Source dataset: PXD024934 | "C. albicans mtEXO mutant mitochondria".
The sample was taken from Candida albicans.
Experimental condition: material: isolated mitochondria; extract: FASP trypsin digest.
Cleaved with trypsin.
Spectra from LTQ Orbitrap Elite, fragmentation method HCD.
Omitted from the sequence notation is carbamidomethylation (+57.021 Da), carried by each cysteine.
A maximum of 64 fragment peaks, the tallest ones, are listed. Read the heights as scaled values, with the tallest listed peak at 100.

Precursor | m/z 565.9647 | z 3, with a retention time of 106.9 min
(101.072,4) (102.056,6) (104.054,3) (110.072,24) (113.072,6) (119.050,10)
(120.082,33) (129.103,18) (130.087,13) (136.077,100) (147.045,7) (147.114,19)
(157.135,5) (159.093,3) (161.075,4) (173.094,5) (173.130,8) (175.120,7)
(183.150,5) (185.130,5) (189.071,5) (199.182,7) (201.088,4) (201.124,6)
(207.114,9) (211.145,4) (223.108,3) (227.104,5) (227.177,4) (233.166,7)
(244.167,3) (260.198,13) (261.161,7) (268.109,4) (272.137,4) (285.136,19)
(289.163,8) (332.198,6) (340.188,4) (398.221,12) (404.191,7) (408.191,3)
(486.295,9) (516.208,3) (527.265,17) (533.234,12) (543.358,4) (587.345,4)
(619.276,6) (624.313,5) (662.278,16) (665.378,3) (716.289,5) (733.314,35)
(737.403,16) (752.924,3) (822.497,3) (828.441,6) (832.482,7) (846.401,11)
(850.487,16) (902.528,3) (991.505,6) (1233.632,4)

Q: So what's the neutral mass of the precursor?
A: 1694.872 Da, found by subtracting 1.00728 from the m/z and multiplying the difference by 3.

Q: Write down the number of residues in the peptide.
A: It has 14 residues.

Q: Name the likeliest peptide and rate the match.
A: FHLEPLLIAEEDRN, 99%

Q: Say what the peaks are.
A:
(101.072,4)[unknown] (102.056,6)[immonium E] (104.054,3)[unknown] (110.072,24)[immonium H] (113.072,6)[unknown] (119.050,10)[unknown]
(120.082,33)[immonium F] (129.103,18)[unknown] (130.087,13)[unknown] (136.077,100)[unknown] (147.045,7)[unknown] (147.114,19)[unknown]
(157.135,5)[internal IA-CO] (159.093,3)[unknown] (161.075,4)[unknown] (173.094,5)[internal AE-CO] (173.130,8)[unknown] (175.120,7)[unknown]
(183.150,5)[internal PL-CO] (185.130,5)[internal IA] (189.071,5)[unknown] (199.182,7)[internal LL-CO] (201.088,4)[internal AE] (201.124,6)[unknown]
(207.114,9)[unknown] (211.145,4)[internal PL] (223.108,3)[unknown] (227.104,5)[internal EP] (227.177,4)[internal LL] (233.166,7)[unknown]
(244.167,3)[unknown] (260.198,13)[unknown] (261.161,7)[unknown] (268.109,4)[unknown] (272.137,4)[y2-NH3] (285.136,19)[b2]
(289.163,8)[y2] (332.198,6)[unknown] (340.188,4)[internal LEP] (398.221,12)[b3] (404.191,7)[y3] (408.191,3)[unknown]
(486.295,9)[unknown] (516.208,3)[y4-NH3] (527.265,17)[b4] (533.234,12)[y4] (543.358,4)[unknown] (587.345,4)[unknown]
(619.276,6)[unknown] (624.313,5)[b5] (662.278,16)[y5] (665.378,3)[unknown] (716.289,5)[y6-NH3] (733.314,35)[y6]
(737.403,16)[b6] (752.924,3)[unknown] (822.497,3)[a7] (828.441,6)[unknown] (832.482,7)[b7-H2O] (846.401,11)[y7]
(850.487,16)[b7] (902.528,3)[unknown] (991.505,6)[unknown] (1233.632,4)[unknown]

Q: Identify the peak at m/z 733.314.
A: You are looking at y6 at m/z 733.314, which corresponds to the last 6 residues (AEEDRN), charge 1+.

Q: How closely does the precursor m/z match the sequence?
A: Expected m/z 565.9615; deviation +5.6 ppm.

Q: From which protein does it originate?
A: NADH dehydrogenase [ubiquinone] 1 alpha subcomplex subunit 13 (CAALFM_C108080CA, A0A1D8PE69), residues 63 to 76.

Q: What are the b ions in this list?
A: b2, b3, b4, b5, b6 and b7.